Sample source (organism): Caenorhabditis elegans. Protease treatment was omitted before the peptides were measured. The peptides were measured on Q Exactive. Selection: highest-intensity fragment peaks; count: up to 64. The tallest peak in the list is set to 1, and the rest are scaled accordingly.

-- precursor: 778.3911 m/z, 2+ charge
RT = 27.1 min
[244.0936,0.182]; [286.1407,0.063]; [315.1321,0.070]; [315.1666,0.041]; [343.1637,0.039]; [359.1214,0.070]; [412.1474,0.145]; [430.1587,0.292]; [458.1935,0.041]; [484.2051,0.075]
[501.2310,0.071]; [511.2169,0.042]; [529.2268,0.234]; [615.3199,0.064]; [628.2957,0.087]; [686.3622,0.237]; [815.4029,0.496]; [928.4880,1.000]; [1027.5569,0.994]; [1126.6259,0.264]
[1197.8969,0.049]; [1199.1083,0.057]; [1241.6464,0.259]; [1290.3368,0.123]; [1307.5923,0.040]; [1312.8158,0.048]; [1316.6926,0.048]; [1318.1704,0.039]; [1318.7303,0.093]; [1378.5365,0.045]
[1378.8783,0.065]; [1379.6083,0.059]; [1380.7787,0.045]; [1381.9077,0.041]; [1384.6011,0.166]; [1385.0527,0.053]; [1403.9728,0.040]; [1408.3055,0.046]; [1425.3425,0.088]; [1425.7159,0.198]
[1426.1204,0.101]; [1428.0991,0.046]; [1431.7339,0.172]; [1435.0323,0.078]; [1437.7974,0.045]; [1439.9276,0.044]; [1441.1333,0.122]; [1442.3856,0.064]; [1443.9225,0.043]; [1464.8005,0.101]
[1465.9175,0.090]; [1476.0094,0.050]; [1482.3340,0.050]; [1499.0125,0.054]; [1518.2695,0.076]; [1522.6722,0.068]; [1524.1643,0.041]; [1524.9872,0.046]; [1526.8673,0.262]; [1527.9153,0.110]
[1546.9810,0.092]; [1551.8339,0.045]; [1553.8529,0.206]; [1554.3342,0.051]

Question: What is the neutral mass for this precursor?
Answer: M = (m/z − 1.00728) × 2 = 1554.768 Da.

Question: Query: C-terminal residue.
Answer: A, alanine.

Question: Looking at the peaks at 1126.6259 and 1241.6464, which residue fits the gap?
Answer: Subtraction gives 115.0205, which matches the residue mass of aspartate (D) (115.0269).

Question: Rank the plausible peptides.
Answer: AGDADVVIEARSGPQA
Match confidence: firm

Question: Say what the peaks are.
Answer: 244.0936 [b3], 286.1407 [int ADV], 315.1321 [b4], 315.1666 [y3], 359.1214 [int GDAD], 412.1474 [b5-H2O], 430.1587 [b5], 501.2310 [a6], 511.2169 [b6-H2O], 529.2268 [b6], 615.3199 [y6], 628.2957 [b7], 686.3622 [y7], 815.4029 [y8], 928.4880 [y9], 1027.5569 [y10], 1126.6259 [y11], 1241.6464 [y12]

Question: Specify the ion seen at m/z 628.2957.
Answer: The peak at m/z 628.2957 is assigned to b7, which represents the first 7 residues (AGDADVV), charge 1+.

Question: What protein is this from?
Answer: Neuropeptide-Like Protein (nlp-20, Q94233), residues 56 to 71.

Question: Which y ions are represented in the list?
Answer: y3, y6, y7, y8, y9, y10, y11 and y12.